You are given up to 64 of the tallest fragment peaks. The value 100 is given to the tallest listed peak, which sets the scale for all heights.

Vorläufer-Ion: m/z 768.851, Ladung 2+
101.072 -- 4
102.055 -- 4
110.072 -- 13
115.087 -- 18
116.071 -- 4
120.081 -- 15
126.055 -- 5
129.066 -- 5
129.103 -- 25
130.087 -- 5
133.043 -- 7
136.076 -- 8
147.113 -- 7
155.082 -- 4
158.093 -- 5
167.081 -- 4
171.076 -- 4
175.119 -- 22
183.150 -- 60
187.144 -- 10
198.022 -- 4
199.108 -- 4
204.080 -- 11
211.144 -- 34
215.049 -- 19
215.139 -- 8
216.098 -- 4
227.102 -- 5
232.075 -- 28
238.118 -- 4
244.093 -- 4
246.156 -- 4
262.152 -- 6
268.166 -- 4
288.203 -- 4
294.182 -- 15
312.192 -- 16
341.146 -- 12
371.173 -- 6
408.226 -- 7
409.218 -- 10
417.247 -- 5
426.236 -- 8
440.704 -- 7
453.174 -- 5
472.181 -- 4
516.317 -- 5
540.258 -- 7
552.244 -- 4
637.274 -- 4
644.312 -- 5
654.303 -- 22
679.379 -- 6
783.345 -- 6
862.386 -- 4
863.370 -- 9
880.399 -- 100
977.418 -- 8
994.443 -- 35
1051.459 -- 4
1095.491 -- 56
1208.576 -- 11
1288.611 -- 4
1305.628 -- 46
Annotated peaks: 175.12 is y1, 262.15 is y2, 409.22 is y3, 540.26 is y4, 654.30 is y5, 783.35 is y6, 880.40 is y7, 440.70 is y7²⁺, 994.44 is y8, 1095.49 is y9, 1208.58 is y10, 1305.63 is y11, 232.08 is b2, 158.09 is y1-NH3, 637.27 is y5-NH3, 862.39 is y7-H2O, 863.37 is y7-NH3, 977.42 is y8-NH3, 1288.61 is y11-NH3, 644.31 is y11-H2O²⁺, 204.08 is a2, 183.15 is int(PL-CO), 187.14 is int(LT-CO), 199.11 is int(PE-CO), 211.14 is int(PL), 215.14 is int(LT), 216.10 is int(TN), 227.10 is int(PE), 244.09 is int(EN), 294.18 is int(PLT-H2O), 312.19 is int(PLT), 341.15 is int(NPE), 371.17 is int(C[Carbamidomethyl]PL), 426.24 is int(PLTN), 102.06 is immonium E, 120.08 is immonium F, 133.04 is immonium C(cam)
Call: AC[Carbamidomethyl]PLTNPENMFSR (prob. 0.99)
PTMs: carbamidomethylation on C2; Chemical formula: C64H101N19O21S2; Intensity explained: 77%; Source protein: Basement membrane-specific heparan sulfate proteoglycan core protein (HSPG2, P98160); Protein positions: 1614-1626; Residues whose order the peaks leave open: A1-C2

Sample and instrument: In terms of species, the sample is from Homo sapiens. Sample details: strain: normal human dermal fibroblasts (primary); material: cell culture supernatant (secreted proteins); treatment: untreated control; method: label-free DDA, Q Exactive. Fragment ions were generated by HCD.